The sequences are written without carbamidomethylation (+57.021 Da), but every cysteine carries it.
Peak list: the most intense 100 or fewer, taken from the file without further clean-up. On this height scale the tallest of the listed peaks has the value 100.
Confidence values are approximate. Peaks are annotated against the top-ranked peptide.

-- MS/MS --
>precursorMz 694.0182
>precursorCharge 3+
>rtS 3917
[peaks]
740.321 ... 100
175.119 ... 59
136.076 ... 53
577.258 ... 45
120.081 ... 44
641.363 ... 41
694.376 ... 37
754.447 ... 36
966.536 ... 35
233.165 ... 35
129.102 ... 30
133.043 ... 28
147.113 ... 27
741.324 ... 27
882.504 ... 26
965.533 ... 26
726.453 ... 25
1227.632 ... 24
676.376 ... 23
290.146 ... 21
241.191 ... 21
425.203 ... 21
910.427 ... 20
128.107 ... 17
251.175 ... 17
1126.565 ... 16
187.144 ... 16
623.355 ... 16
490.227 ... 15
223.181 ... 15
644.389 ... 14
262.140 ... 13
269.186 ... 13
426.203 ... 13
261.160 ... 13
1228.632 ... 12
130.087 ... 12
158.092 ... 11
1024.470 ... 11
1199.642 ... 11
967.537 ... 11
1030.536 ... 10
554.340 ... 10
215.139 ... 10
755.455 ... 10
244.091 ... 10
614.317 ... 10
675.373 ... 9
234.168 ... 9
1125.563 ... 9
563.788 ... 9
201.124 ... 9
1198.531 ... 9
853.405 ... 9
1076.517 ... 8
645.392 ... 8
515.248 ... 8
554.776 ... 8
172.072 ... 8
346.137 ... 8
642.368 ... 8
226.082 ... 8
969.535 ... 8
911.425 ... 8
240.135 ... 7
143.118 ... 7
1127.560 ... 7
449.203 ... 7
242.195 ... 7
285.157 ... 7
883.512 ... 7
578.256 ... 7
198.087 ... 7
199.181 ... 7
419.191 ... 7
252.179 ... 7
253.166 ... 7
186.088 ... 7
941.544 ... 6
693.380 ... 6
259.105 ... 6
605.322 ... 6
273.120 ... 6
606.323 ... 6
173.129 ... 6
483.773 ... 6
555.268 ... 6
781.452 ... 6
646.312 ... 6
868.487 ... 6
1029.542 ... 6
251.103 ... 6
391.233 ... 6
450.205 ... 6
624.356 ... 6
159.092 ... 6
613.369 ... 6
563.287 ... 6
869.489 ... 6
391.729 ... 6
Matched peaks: y1+ +R (175.119), y2+ +D (290.146), y3+ +E (419.191), y4+ +A (490.227), y5+ +S (577.258), y6+ +Y (740.321), y7+ +I (853.405), y8+ +G (910.427), y9+ +N (1024.470), y11+ +SS (1198.531), b5+ (641.363), b6+ +I (754.447), b7+ +Q (882.504), b8+ +S (969.535), b11+ +SNG (1227.632), b11++ (614.317), y1-NH3+ (158.092), y2-NH3+ (273.120), b5-H2O+ (623.355), a1+ (128.107), a5+ (613.369), a6+ (726.453), a8+ (941.544), a11+ (1199.642), internal NG (172.072), internal LS-CO (173.129), internal LS (201.124), internal YS (251.103), internal SNG (259.105), internal NGI (285.157), internal SSNG (346.137), immonium Y (136.076), b5-H2O+ isotope (624.356), b5+ isotope (642.368), y6+ isotope (741.324), b6+ isotope (755.455), b7+ isotope (883.512), y8+ isotope (911.425), b11+ isotope (1228.632)
Potential peptides:
* [Acetyl]-IRELSIQSSNGIYSAEDR (0.70)
Observed mass: 2079.033 Da

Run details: Derived from Treponema denticola ATCC 35405. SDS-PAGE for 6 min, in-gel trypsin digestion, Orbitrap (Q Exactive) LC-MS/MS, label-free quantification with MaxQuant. The sample: strain: ATCC 35405. The digest was prepared with trypsin. The fragmentation method was HCD, and the measurements were made on Q Exactive.